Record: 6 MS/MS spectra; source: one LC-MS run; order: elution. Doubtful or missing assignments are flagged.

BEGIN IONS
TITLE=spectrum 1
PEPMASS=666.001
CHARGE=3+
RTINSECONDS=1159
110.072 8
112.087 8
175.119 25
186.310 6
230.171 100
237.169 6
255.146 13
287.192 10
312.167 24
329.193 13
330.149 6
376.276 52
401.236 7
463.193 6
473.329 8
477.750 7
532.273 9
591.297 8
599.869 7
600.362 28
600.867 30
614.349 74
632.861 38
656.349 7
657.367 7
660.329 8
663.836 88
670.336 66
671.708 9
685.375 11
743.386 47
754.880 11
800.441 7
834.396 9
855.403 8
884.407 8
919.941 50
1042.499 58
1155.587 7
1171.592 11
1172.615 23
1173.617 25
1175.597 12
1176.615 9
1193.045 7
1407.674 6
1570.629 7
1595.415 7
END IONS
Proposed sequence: (tmt)-GPNGDAGRP(ox)GEP(ox)GLMGPR
Confidence: 35%
Also possible: (tmt)-GPNGDAGRP(ox)GEPGLM(ox)GPR (5%)
Peak labels, assuming the first: 230.171 [intact tag]; 663.836 [y13(2+)]; 670.336 [b5]; 1042.499 [y10]; 743.386 [y7]; 175.119 [y1]; 312.167 [y3-NH3]; 329.193 [y3]; 255.146 [y2-NH3]; 287.192 [b1]; 834.396 [b15(2+)]; 855.403 [y17(2+)]; 112.087 [imm R-NH3]; 660.329 [prec-NH3(3+)]; 477.750 [b8(2+)]

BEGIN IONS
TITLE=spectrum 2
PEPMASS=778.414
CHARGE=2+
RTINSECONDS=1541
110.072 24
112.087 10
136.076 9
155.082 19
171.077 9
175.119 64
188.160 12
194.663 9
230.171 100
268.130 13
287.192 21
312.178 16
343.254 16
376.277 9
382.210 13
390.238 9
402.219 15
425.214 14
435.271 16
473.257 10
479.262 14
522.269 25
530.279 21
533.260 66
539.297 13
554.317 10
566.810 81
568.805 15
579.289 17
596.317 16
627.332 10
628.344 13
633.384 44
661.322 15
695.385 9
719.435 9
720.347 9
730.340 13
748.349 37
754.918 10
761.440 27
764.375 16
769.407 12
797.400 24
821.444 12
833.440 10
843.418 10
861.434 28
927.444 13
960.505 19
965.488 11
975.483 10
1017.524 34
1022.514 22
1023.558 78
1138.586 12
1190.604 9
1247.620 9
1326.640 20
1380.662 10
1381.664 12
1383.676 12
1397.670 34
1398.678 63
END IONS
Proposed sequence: (tmt)-GMDGASIVGPP(ox)GPR
Confidence: 70%
Peak labels: 230.171 [intact tag]; 1023.558 [y11]; 533.260 [b3]; 175.119 [y1]; 748.349 [b6]; 1017.524 [b9]; 861.434 [b7]; 522.269 [y5-NH3]; 287.192 [b1]; 960.505 [b8]; 579.289 [y6-NH3]; 596.317 [y6]; 661.322 [b5]; 425.214 [y4-NH3]; 539.297 [y5]; 730.340 [b6-H2O]; 268.130 [int GPP(ox)]; 769.407 [prec-H2O(2+)]; 1138.586 [y12]; 843.418 [b7-H2O]; 833.440 [a7]; 112.087 [imm R-NH3]; 695.385 [y7]; 390.238 [a2]

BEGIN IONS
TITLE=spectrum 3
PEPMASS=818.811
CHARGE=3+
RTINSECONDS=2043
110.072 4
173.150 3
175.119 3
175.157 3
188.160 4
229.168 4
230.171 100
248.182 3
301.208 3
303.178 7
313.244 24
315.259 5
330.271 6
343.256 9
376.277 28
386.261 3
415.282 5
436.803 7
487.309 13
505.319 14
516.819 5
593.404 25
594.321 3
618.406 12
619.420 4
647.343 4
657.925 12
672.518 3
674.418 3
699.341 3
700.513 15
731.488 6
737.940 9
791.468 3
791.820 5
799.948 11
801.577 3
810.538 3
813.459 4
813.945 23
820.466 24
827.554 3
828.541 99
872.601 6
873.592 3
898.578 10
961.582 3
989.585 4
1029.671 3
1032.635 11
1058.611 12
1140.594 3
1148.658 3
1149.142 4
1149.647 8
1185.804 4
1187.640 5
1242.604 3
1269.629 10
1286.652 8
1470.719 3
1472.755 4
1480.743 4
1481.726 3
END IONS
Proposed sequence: (tmt)-LK(tmt)EC(cam)C(triox)EK(tmt)PLLEK(tmt)
Confidence: 90%
Elemental formula: C96[13C]16H192N20[15N]4O31S2 | Matched intensity: 61% | Cleavages seen: 11 of 11 | Stretches of unproven order: none
Peak labels: 230.171 [intact tag]; 828.541 [y5]; 376.277 [y1]; 593.404 [y6(2+)]; 813.945 [b7(2+)]; 700.513 [b2]; 505.319 [y2]; 487.309 [y2-H2O]; 618.406 [y3]; 657.925 [y7(2+)]; 1269.629 [b6]; 343.256 [b1]; 731.488 [y4]; 315.259 [a1]; 415.282 [b3(2+)]; 1185.804 [y6]; 647.343 [int K(tmt)EC(cam)]; 989.585 [b4]; 810.538 [y5-H2O]; 672.518 [a2]

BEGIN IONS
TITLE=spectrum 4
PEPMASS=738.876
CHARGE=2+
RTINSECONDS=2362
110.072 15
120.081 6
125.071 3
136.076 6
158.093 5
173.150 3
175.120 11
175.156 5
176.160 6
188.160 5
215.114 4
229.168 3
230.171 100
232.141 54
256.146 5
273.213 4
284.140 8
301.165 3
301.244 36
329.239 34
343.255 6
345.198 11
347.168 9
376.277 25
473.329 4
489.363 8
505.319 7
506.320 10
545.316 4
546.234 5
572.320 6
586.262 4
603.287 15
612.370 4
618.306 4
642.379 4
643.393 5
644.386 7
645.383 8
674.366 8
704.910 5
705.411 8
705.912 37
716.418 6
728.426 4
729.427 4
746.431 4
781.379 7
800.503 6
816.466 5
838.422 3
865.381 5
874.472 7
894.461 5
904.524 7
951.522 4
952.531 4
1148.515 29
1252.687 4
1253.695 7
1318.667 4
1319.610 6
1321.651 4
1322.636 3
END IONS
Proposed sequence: (tmt)-VPWFDQQN(deam)GR
Confidence: 99%
Elemental formula: C64[13C]4H98N17[15N]O19 | Matched intensity: 51% | Cleavages seen: 6 of 9 | Stretches of unproven order: P2-W3, F4-D5
Peak labels: 230.171 [intact tag]; 232.141 [y2]; 301.244 [a1]; 329.239 [b1]; 1148.515 [y9]; 603.287 [y5]; 175.120 [y1]; 347.168 [y3]; 874.472 [b5]; 120.081 [imm F]; 158.093 [y1-NH3]; 546.234 [int PWFD]; 865.381 [y7]; 586.262 [y5-NH3]; 612.370 [b3]; 215.114 [y2-NH3]

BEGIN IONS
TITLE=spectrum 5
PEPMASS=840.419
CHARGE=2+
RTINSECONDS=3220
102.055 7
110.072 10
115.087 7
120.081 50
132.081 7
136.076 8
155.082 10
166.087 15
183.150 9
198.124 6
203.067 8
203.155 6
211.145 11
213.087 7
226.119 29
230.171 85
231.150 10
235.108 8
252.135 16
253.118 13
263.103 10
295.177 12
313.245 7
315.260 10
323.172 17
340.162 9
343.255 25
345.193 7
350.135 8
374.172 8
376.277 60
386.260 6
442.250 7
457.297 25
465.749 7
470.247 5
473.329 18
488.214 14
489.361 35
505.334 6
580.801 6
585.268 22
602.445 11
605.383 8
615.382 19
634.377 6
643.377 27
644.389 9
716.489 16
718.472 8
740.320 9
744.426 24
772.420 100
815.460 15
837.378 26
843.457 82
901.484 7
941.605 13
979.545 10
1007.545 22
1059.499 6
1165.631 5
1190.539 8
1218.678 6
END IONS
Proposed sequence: (tmt)-LNWEAPPGAFDSF
Confidence: 99%
Elemental formula: C77[13C]4H111N16[15N]O22 | Matched intensity: 60% | Cleavages seen: 9 of 12 | Stretches of unproven order: P7-A9, F10-D11
Peak labels: 772.420 [b4]; 230.171 [intact tag]; 843.457 [b5]; 120.081 [imm F]; 226.119 [int PGA]; 643.377 [b3]; 837.378 [y8]; 457.297 [b2]; 343.255 [b1]; 744.426 [a4]; 585.268 [int PPGAFD]; 615.382 [a3]; 323.172 [int APPG]; 252.135 [int PPG]; 166.087 [y1]; 815.460 [a5]; 488.214 [int PGAFD]; 253.118 [y2]; 315.260 [a1]; 740.320 [y7]; 350.135 [y3-H2O]; 235.108 [y2-H2O]; 102.055 [imm E]; 1165.631 [b9]

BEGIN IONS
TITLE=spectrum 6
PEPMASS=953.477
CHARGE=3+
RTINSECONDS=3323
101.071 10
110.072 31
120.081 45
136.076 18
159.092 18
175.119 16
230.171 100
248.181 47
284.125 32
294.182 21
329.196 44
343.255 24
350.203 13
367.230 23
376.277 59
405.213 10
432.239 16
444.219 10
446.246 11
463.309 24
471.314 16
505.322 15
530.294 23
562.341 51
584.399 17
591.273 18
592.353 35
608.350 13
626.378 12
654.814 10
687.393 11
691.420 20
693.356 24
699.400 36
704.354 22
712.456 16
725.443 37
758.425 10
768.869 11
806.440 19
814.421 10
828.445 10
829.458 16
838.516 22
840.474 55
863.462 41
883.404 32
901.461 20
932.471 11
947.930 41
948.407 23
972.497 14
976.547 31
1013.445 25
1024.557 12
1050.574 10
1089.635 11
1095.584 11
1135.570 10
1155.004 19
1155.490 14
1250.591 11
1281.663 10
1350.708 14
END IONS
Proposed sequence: (tmt)-HYYIGIIETTWDYASDHGEK(tmt) with an M+2 precursor
Confidence: 90%
Elemental formula: C126[13C]8H192N28[15N]2O39 | Matched intensity: 41% | Cleavages seen: 16 of 19 | Stretches of unproven order: E8-W11
Peak labels: 230.171 [intact tag]; 376.277 [y1]; 562.341 [y3]; 863.462 [b5]; 699.400 [y4]; 110.072 [imm H]; 976.547 [b6]; 693.356 [b3]; 367.230 [b1]; 530.294 [b2]; 901.461 [y6]; 806.440 [b4]; 136.076 [imm Y]; 159.092 [imm W]; 432.239 [b5(2+)]; 505.322 [y2]; 972.497 [y7]; 350.203 [y4(2+)]; 1089.635 [b7]; 1250.591 [y9]; 814.421 [y5]; 1135.570 [y8]

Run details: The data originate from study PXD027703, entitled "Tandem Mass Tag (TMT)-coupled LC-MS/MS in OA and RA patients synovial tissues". Origin (species): Homo sapiens. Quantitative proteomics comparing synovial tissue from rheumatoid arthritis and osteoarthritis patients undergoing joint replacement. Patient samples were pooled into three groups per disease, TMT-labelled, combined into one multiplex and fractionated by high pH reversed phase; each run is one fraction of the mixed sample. Conditions of this sample: run type: fraction series; material: synovial tissue; mixed groups: rheumatoid arthritis pools and osteoarthritis pools; extract: high pH reversed-phase peptide fraction. The sample was digested using trypsin. The measurements used Q Exactive as the mass spectrometer and HCD for fragmentation.